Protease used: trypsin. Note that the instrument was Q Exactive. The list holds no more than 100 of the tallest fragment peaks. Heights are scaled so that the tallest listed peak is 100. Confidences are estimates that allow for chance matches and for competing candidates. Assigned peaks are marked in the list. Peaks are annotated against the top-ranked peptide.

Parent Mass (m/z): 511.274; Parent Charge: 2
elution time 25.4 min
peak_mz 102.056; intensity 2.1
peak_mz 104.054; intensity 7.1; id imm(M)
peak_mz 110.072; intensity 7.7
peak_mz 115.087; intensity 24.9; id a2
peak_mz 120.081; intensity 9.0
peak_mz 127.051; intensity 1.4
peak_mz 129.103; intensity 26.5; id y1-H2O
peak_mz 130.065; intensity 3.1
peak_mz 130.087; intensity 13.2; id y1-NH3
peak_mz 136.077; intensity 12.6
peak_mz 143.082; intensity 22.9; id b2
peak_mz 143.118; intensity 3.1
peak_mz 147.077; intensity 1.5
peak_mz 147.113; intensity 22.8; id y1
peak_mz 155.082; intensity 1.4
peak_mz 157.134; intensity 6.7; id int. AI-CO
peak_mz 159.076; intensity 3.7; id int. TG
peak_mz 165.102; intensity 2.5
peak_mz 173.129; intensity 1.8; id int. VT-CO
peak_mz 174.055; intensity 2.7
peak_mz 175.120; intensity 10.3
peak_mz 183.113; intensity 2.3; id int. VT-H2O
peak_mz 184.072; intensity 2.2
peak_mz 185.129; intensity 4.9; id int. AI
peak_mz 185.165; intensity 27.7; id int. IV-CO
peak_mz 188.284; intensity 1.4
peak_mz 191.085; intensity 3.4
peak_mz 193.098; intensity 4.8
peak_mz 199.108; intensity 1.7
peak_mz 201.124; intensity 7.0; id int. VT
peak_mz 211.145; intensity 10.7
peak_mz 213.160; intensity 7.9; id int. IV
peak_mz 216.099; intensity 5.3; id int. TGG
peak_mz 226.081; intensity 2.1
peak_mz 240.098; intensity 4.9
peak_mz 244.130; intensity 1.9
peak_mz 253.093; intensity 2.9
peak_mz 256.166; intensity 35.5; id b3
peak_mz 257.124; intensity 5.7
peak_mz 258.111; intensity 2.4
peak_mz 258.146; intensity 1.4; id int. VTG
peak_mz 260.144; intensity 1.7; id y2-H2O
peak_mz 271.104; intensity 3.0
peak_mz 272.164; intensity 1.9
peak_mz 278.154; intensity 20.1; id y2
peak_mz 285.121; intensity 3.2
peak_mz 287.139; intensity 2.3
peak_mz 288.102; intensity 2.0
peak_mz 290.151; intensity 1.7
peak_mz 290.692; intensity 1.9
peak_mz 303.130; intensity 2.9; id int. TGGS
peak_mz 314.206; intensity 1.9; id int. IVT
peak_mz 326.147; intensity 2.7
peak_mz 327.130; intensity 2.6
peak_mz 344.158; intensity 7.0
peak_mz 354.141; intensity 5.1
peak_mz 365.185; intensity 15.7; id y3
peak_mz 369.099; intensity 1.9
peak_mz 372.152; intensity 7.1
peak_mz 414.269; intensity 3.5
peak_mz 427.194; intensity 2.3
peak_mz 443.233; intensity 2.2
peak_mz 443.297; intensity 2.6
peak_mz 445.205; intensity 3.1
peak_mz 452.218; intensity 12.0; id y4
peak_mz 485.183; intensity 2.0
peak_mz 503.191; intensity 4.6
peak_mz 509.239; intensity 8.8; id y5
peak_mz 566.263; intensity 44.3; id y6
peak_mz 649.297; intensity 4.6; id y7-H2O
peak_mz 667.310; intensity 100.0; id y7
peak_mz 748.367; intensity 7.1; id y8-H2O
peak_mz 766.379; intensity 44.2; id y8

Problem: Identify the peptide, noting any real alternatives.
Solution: AAIVTGGSSMK
Probability: 0.99

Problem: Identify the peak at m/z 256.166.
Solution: The ion b3 accounts for m/z 256.166: the first 3 residues (AAI), charge 1+.

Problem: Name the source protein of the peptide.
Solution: Iron-containing alcohol dehydrogenase (FUT82_07395, A0AAE6IT57, Treponema phagedenis), residues 30 to 40; the same sequence is also encoded elsewhere (other genes: 2).

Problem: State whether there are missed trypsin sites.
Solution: The peptide contains none.